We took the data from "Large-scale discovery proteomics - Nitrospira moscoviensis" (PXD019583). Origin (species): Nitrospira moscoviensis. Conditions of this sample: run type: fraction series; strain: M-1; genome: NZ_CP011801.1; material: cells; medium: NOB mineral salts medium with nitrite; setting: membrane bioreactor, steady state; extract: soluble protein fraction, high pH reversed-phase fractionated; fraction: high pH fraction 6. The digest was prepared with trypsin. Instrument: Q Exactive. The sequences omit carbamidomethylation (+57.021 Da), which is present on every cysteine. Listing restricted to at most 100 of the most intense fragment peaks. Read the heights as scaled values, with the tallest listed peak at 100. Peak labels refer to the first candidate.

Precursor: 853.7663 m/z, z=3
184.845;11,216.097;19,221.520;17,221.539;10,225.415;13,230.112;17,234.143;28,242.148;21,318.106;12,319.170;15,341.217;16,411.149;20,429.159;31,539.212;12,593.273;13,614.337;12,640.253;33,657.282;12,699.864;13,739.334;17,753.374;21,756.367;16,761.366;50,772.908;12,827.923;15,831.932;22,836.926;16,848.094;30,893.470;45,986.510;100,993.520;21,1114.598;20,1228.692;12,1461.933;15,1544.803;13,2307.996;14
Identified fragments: 234.14 y2; 593.27 y5; 761.37 y7; 986.51 y9; 1114.60 y10; 614.34 y11++; 1544.80 y14; 772.91 y14++; 836.93 y15++; 893.47 y16++; 993.52 y18++; 216.10 b2; 827.92 y15-H2O++; 429.16 b4-NH3; 657.28 b6-H2O; 756.37 b7-H2O; 848.09 precursor-NH3+++; 230.11 int TQ; 242.15 int LQ; 341.22 int VLQ
Candidate: QSETQTVLQMADLKPKPATEESK
Posterior probability: 0.90
Alternative assignments: n/a
PTMs: none
Theoretical neutral mass: 2558.2898 Da
Explained intensity: 66%
Backbone bonds with an ion: 11 of 22
Protein match: Putative Nitrite oxidoreductase, cytochrome c containing membrane subunit (NITMOv2_3640, A0A0K2GHE3)
Location: 166-188
Taxon: Nitrospira moscoviensis
Order taken from the database: Q1-S2, E3-Q5, T6-V7, M10-D12, P15-K16, P17-A18, T19-E21, S22-K23